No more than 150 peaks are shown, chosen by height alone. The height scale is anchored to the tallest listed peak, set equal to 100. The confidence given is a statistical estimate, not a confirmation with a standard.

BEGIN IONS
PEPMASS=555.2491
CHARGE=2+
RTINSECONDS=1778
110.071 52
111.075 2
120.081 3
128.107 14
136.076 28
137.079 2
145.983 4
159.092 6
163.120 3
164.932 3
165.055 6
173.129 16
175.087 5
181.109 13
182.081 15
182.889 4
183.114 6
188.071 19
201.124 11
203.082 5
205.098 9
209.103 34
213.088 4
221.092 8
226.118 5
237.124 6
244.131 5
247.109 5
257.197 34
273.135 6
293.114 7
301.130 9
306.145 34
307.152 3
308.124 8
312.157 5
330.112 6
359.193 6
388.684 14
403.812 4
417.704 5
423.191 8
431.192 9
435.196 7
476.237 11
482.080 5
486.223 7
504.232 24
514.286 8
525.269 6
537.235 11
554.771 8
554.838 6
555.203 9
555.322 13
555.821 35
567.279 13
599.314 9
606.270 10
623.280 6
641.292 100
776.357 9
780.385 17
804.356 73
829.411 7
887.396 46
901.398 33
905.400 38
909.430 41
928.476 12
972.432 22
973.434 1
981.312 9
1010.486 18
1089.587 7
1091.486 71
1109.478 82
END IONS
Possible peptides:
* HATGHHYTW: very strong
Modified residues: none; Molecular formula: C51H64N16O13; Error: -0.2 ppm; Matched intensity: 47%; Bond coverage: 6 of 8; Protein's organism: Homo sapiens; Order taken from the database: T3-H5
Assignments: H immonium 110.071 | H immonium iso1 111.075 | Y immonium 136.076 | Y immonium iso1 137.079 | W immonium 159.092 | b_4-H2O^2 175.087 | a_2 181.109 | y_1 205.098 | b_2 209.103 | internal HY-CO 273.135 | internal HY 301.130 | y_2 306.145 | a_5 476.237 | b_5-H2O 486.223 | b_5 504.232 | y_4 606.270 | b_6-H2O 623.280 | b_6 641.292 | a_7 776.357 | b_7 804.356 | b_8-H2O 887.396 | y_7 901.398 | b_8 905.400 | y_8 972.432 | y_8 iso1 973.434
Probably co-isolated: VTEGGVKQEY, charge 2, m/z 555.28; its peaks: y_1 182.081 | b_2 201.124 | y_4 567.279 | y_7 780.385 | y_8 909.430 | b_9 928.476 | y_9 1010.486

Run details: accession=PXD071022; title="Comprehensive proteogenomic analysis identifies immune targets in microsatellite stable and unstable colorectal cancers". The sample was sourced from Homo sapiens. Conditions of this sample: material: primary tumor tissue (colon); clinical group: colorectal adenocarcinoma; extract: HLA class I peptides (W6/32 immunoprecipitation). Enzyme: none (no digestion step). The instrument in this experiment was Orbitrap Ascend.